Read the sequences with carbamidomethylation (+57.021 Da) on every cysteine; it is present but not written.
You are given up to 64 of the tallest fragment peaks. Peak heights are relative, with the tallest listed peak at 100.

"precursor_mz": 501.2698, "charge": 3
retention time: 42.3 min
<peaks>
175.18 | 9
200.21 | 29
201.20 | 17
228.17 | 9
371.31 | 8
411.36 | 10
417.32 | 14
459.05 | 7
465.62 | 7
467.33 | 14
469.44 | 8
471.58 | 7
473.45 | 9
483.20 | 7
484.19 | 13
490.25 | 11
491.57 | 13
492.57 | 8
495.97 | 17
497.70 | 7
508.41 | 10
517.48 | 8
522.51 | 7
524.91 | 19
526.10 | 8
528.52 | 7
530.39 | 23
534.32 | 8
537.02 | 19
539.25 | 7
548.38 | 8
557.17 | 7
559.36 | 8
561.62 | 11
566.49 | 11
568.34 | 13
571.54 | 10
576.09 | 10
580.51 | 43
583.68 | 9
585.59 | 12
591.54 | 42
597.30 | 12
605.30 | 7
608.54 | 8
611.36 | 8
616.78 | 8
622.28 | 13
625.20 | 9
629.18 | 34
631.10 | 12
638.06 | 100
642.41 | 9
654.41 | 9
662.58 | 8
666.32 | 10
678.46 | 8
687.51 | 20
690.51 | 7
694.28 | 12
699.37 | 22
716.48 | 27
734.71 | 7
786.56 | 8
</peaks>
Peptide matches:
- NLDSGGNKSVLLER, probability 0.99
Molecular formula: C62H108N20O23 | Mass error: -1.4 ppm | Matched intensity: 37% | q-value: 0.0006 | Protein: Scaffold attachment factor B1-like isoform X1 (LOC110079251, A0A6J0TMR0) | Organism: Pogona vitticeps | Order not shown by the fragments: N1-L2, G6-K8, S9-V10, L12-E13
Fragment annotation: 175.18 y1, 200.21 a2, 228.17 b2, 417.32 y3, 508.41 y9++, 530.39 y4, 537.02 y10++, 580.51 y11++, 611.36 y5-H2O, 629.18 y5 or y12-H2O++, 638.06 y12++, 716.48 y6, 786.56 b8

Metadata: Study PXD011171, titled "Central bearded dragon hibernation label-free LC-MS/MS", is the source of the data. The origin of the sample is Pogona vitticeps. The proteins were cleaved with trypsin. Acquired on Orbitrap Fusion Lumos. Fragment masses are of low resolution, good to about 0.5 m/z.